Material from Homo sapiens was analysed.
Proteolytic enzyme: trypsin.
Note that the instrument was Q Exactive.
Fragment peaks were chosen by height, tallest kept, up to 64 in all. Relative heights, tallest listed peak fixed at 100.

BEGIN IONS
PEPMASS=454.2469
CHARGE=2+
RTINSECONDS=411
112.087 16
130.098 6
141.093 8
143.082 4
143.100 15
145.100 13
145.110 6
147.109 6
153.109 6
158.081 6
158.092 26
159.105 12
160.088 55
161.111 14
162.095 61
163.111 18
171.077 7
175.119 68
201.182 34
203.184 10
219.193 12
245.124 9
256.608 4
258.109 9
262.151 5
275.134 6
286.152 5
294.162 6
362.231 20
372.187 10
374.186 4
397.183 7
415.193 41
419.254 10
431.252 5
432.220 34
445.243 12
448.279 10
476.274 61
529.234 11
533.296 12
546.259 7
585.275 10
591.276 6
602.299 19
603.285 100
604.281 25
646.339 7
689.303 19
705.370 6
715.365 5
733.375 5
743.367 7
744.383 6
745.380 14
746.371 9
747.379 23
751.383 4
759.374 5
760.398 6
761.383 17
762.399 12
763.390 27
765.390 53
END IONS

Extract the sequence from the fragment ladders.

The precursor at m/z 454.2469 with charge 2+ has a neutral mass of 906.479 Da.

Series: y; read from: C-terminus; start: water plus a proton (19.018):
y1 175.119: +156.101 = R
y ion 432.220: +257.101 = perhaps A + W, or C(+57.02) + P, or E + Q (order unknown)
y ion 546.259: +114.039 = a mass that would fit N, or G + G
From the final y ion to the full peptide (MH+): 361.23 = G with the terminal +304.21

b series, read from the N-terminus, beginning at a proton (1.007):
b1 362.231: +361.224 = G with the terminal +304.21
b2 419.254: +57.023 = G
b3 476.274: +57.020 = G
b4 533.296: +57.022 = G
b6 733.375: +200.079 = perhaps A + E (order unknown)
Beyond the last b ion, up to the whole peptide (MH+, less water): 156.10 = R

Together the steps give (itraq8)-GGGG<gap 200.079>R, with each open stretch written as its mass.

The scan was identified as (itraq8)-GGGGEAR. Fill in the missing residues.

Gap 200.079 -> EA (200.080)
The whole peptide comes to 906.483 Da, against 906.479 measured.

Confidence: 0.95
Peak annotations:
- 175.119: y1
- 476.274: b3
- 415.193: y4-NH3
- 432.220: y4
- 158.092: y1-NH3
- 362.231: b1
- 112.087: R-NH3 immonium
- 533.296: b4
- 445.243: precursor-H2O++
- 529.234: y6-NH3
- 419.254: b2
- 448.279: a3
- 258.109: internal GEA
- 245.124: y5++
- 546.259: y6
- 715.365: b6-H2O
- 733.375: b6